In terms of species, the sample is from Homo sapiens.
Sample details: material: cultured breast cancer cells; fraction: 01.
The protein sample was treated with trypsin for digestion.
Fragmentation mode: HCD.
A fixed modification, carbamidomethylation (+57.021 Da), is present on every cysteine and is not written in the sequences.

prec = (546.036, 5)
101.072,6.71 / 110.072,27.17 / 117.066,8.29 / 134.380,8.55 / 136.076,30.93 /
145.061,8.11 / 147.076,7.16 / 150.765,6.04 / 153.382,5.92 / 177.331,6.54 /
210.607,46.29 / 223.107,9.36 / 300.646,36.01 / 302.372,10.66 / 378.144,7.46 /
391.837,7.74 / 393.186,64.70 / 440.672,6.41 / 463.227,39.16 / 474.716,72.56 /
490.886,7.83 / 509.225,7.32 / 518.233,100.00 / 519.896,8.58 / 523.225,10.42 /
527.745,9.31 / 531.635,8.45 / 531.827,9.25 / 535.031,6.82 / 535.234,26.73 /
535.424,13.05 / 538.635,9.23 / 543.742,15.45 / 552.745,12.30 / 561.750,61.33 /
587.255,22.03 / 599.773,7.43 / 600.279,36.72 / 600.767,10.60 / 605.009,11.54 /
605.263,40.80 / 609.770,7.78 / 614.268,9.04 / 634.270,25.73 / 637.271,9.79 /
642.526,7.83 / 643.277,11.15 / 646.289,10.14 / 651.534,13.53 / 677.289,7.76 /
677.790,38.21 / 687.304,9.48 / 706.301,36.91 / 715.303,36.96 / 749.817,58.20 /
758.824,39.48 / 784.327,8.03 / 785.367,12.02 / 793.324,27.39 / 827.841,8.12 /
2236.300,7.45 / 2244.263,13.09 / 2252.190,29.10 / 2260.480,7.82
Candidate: SGQSSRGEQHGSSSGSSSSYGQHGSGSR selected as M+1
Confidence in the match: 0.90
Formula: C103H161N41O47; Theoretical neutral mass: 2724.1469 Da; Explained intensity: 70%; Bonds covered: 13 of 27; Taxon: Homo sapiens; Residues the ladder does not order: S1-G2, Q3-H10, G11-S12, G21-Q22, G24-R28
Annotated peaks:
101.072,immonium Q
110.072,immonium H
117.066,a2
136.076,immonium Y
145.061,b2
300.646,y6++
393.186,y8++
463.227,y5
474.716,y9++
509.225,y10-H2O++
518.233,y10++
527.745,b10++
535.234,b17+++
552.745,y11-H2O++
561.750,y11++
599.773,b12++
600.279,y6
605.263,y12++
634.270,b13-H2O++
643.277,b13++
677.289,y14++
677.790,b14-H2O++
706.301,b15-H2O++
715.303,b15++
749.817,b16-H2O++
758.824,b16++
785.367,y8
793.324,b17-H2O++
827.841,y18-NH3++